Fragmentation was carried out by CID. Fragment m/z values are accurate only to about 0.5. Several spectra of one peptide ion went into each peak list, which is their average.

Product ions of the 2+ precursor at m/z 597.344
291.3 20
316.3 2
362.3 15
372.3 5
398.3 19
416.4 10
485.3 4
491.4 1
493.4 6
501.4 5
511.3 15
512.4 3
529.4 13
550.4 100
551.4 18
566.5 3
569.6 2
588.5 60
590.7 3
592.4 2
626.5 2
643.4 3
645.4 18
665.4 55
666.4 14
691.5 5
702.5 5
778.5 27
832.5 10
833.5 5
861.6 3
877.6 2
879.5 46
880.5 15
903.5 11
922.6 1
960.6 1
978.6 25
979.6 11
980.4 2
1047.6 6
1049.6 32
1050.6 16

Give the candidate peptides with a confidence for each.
{"(+144.10)-AVTLDGMAK(+144.10)": "99%"}

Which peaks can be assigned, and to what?
291.3 -> y1; 362.3 -> y2; 398.3 -> b3-H2O; 416.4 -> b3; 493.4 -> y3; 501.4 -> a4; 511.3 -> b4-H2O; 529.4 -> b4; 550.4 -> y4; 551.4 -> y4 isotope; 588.5 -> p-H2O^2+; 626.5 -> b5-H2O; 665.4 -> y5; 666.4 -> y5 isotope; 778.5 -> y6; 832.5 -> b7; 833.5 -> b7 isotope; 861.6 -> y7-H2O; 879.5 -> y7; 880.5 -> y7 isotope; 903.5 -> b8; 960.6 -> y8-H2O; 978.6 -> y8; 979.6 -> y8 isotope

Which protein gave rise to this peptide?
Chloroplast stem-loop binding protein of 41 kDa a, chloroplastic (CSP41A, Q9LYA9), residues 305 to 313.

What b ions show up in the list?
b3, b4, b7 and b8.

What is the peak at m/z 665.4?
The peak at m/z 665.4 is y5: the last 5 residues (DGMAK), charge 1+.